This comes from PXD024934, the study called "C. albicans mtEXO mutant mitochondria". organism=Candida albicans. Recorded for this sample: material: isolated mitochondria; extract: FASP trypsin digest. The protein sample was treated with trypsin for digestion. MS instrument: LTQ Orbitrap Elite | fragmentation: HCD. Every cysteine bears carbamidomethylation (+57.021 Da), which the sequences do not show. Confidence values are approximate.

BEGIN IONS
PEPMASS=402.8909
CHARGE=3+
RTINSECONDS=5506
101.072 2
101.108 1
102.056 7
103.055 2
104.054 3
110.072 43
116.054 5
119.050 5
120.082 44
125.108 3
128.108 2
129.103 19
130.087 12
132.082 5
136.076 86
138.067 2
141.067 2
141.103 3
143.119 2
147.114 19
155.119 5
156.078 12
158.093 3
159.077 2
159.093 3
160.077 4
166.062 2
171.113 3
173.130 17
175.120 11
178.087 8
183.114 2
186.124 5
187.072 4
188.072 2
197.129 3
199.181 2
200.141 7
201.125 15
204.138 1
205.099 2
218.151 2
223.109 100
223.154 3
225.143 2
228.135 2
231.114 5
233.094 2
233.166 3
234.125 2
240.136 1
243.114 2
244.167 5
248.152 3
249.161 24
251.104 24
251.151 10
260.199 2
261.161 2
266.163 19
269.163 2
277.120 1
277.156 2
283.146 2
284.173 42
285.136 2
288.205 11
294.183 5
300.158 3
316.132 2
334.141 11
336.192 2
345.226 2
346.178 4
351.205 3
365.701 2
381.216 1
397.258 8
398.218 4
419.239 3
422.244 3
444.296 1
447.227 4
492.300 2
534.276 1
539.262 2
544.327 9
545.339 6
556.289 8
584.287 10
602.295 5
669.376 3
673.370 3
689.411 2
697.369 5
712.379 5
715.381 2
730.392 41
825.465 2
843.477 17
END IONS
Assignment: LSYIGEFLHK [99%]
Modifications: none; Theoretical neutral mass: 1205.6445 Da; Mass error: +5.3 ppm; Explained intensity: 75%; From protein: dolichol kinase (CAALFM_C302690CA, A0A1D8PJH3); Position in protein: 424-433; Species: Candida albicans; Neutral mass: 1205.651 Da; Order not fixed by the main ion series: L1-S2
Fragment matches:
m/z 147.114: y_1
m/z 284.173: y_2
m/z 397.258: y_3
m/z 544.327: y_4
m/z 673.370: y_5
m/z 730.392: y_6
m/z 365.701: y_6²⁺
m/z 843.477: y_7
m/z 422.244: y_7²⁺
m/z 201.125: b_2
m/z 129.103: y_1-H2O
m/z 130.087: y_1-NH3
m/z 266.163: y_2-H2O
m/z 712.379: y_6-H2O
m/z 825.465: y_7-H2O
m/z 183.114: b_2-H2O
m/z 346.178: b_3-H2O
m/z 173.130: a_2
m/z 336.192: a_3
m/z 143.119: int. IG-CO
m/z 159.077: int. GE-CO
m/z 171.113: int. IG
m/z 187.072: int. GE
m/z 223.109: int. SY-CO
m/z 233.094: int. SY-H2O
m/z 233.166: int. FL-CO
m/z 249.161: int. YI-CO
m/z 251.104: int. SY
m/z 251.151: int. LH
m/z 261.161: int. FL
m/z 277.120: int. EF
m/z 277.156: int. YI
m/z 300.158: int. IGE
m/z 316.132: int. GEF-H2O
m/z 334.141: int. GEF
m/z 398.218: int. FLH
m/z 447.227: int. IGEF
m/z 101.108: imm. K
m/z 102.056: imm. E
m/z 110.072: imm. H
m/z 120.082: imm. F
m/z 136.076: imm. Y